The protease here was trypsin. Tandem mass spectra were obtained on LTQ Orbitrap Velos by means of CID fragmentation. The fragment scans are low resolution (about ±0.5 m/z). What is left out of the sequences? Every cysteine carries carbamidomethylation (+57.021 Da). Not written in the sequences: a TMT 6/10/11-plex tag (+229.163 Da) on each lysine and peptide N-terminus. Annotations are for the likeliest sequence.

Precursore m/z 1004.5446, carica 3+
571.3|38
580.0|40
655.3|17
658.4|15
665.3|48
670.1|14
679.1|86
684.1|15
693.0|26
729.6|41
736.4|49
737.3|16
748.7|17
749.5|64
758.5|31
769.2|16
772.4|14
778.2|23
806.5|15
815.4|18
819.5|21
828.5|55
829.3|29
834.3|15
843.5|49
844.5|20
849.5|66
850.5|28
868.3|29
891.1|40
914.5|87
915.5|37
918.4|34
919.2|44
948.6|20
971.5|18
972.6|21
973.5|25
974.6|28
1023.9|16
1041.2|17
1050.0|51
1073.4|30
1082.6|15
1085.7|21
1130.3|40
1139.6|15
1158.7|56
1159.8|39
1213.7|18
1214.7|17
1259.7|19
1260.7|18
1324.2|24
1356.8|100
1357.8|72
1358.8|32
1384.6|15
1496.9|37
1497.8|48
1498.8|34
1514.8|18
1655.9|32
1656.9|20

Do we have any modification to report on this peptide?
No.

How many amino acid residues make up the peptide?
Peptide length = 27 residues.

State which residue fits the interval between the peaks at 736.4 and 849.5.
gap=113.1; residue=leucine or isoleucine (L/I); residue mass=113.1

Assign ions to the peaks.
665.3 y3; 736.4 y4; 849.5 y5; 948.6 y6; 1158.7 y8; 580.0 y8++; 1259.7 y9; 1356.8 y10; 679.1 y10++; 729.6 y11++; 1514.8 y12; 1050.0 y19++; 571.3 b3; 658.4 b4; 772.4 b6; 843.5 b7; 914.5 b8; 1213.7 b11; 1384.6 b14; 693.0 b14++; 1497.8 b15; 749.5 b15++; 778.2 b16++; 1655.9 b17; 828.5 b17++; 684.1 b14-H2O++; 819.5 b17-H2O++; 973.5 a9; 737.3 y4 isotope; 844.5 b7 isotope; 850.5 y5 isotope; 915.5 b8 isotope; 1159.8 y8 isotope; 1214.7 b11 isotope; 1260.7 y9 isotope; 1357.8 y10 isotope; 1498.8 b15 isotope; 1656.9 b17 isotope

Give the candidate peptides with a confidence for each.
* EIVSGGAASPDGGGLGTPTPLVLACEK, probability 99%

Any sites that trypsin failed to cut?
Count: 0.

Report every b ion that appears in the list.
b3, b4, b6, b7, b8, b11, b14, b15, b16 and b17.

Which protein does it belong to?
GH29D-like beta-sandwich domain-containing protein (PECAL_3P23760, A0A8J2WY94), residues 388 to 414.